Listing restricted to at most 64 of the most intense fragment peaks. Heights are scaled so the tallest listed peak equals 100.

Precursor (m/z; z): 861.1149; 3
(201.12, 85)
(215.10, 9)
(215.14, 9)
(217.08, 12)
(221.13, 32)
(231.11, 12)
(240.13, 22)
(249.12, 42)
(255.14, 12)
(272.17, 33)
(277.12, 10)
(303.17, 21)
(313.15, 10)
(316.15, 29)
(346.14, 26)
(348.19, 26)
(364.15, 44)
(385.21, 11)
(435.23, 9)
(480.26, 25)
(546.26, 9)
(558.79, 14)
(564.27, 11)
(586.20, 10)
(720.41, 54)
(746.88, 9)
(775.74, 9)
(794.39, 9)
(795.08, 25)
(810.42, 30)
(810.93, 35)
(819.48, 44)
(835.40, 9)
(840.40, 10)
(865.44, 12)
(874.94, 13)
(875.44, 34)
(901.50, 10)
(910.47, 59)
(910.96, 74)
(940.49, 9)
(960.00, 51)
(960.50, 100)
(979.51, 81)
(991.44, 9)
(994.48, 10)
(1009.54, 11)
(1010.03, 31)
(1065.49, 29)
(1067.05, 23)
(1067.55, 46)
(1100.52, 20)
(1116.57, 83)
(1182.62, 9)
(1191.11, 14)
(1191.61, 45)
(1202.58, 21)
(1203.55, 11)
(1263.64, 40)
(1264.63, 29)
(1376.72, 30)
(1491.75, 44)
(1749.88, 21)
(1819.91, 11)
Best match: SLFTDVVAEKDLFHC(cam)VSFTLPR, probability 99%
PTMs: carbamidomethylation on C15
Molecular formula: C118H181N29O34S
Theoretical neutral mass: 2580.3046 Da
Precursor mass error: +7.1 ppm
Matched intensity: 73%
Cleavages seen: 16 of 21
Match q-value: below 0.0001
Protein's organism: Bos taurus
Observed mass: 2580.323 Da
Peak labels:
| m/z | ion |
|---|---|
| 272.17 | y2 |
| 720.41 | y6 |
| 819.48 | y7 |
| 979.51 | y8 |
| 1116.57 | y9 |
| 558.79 | y9++ |
| 1263.64 | y10 |
| 1376.72 | y11 |
| 1491.75 | y12 |
| 810.42 | y13++ |
| 874.94 | y14++ |
| 1819.91 | y15 |
| 910.47 | y15++ |
| 960.00 | y16++ |
| 1009.54 | y17++ |
| 1067.05 | y18++ |
| 1191.11 | y20++ |
| 201.12 | b2 |
| 348.19 | b3 |
| 564.27 | b5 |
| 255.14 | y2-NH3 |
| 546.26 | b5-H2O |
| 215.10 | internal DV |
| 215.14 | internal TL |
| 217.08 | internal TD |
| 221.13 | internal FT-CO |
| 231.11 | internal FT-H2O |
| 249.12 | internal FT |
| 316.15 | internal TDV |
| 346.14 | internal FTD-H2O |
| 364.15 | internal FTD |
| 385.21 | internal DVVA |
| 435.23 | internal VSFT |
| 810.93 | y13++ M+1 |
| 910.96 | y15++ M+1 |
| 960.50 | y16++ M+1 |
| 1067.55 | y18++ M+1 |

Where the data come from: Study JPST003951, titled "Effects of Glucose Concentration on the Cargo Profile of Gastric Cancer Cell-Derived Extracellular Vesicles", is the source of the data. The analysed material came from Mus musculus. The sample: strain: GAN-KP gastric cancer cells; material: extracellular vesicles from conditioned medium. Protease for the digest: trypsin. MS instrument: Q Exactive.